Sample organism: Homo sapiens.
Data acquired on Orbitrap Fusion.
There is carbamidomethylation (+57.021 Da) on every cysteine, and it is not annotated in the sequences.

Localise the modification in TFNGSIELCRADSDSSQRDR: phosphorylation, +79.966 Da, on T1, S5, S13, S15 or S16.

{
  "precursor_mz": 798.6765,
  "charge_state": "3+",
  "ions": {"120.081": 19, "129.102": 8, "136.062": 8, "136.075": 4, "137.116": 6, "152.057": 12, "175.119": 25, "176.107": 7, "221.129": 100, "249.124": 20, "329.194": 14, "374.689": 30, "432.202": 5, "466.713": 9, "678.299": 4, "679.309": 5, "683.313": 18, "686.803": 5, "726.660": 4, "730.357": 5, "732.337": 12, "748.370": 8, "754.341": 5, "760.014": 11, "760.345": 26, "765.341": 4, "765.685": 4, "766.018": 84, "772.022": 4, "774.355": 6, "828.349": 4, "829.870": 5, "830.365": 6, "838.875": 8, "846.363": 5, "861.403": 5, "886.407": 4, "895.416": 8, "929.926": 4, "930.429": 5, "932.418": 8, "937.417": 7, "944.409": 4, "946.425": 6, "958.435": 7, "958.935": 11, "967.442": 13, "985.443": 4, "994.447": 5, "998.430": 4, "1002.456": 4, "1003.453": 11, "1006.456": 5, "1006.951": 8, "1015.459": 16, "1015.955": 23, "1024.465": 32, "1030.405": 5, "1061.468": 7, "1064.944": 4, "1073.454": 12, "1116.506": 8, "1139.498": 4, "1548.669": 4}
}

The modification sits at S13, so the peptide is TFNGSIELCRADS(ph)DSSQRDR. S13, not S15, is consistent with y6(2+) at 374.689, y7(2+) at 432.202 and y6 at 748.370. A modification at S13 accounts for y6(2+) at 374.689, y7(2+) at 432.202 and y6 at 748.370, whereas one at S16 does not. There is a fit between y15(2+) at 944.409 and y8 at 1030.405 and S13, and none between y15(2+) at 944.409 and y8 at 1030.405 and S5.

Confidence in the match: high, 98%
Fragment ions:
mz,ion
175.119,y1
748.370,y6
374.689,y6(2+)
432.202,y7(2+)
1030.405,y8
944.409,y15(2+)
1073.454,y18(2+)
249.124,b2
730.357,y6-H2O
846.363,y7-NH3
932.418,y8-H3PO4
466.713,y8-H3PO4(2+)
774.355,y13-H3PO4(2+)
838.875,y14-H3PO4(2+)
895.416,y15-H3PO4(2+)
967.442,y17-H3PO4(2+)
1024.465,y18-H3PO4(2+)
1064.944,y18-NH3(2+)
1548.669,b14-H3PO4
1061.468,b19-H3PO4(2+)
221.129,a2
766.018,p-H3PO4(3+)
120.081,immonium F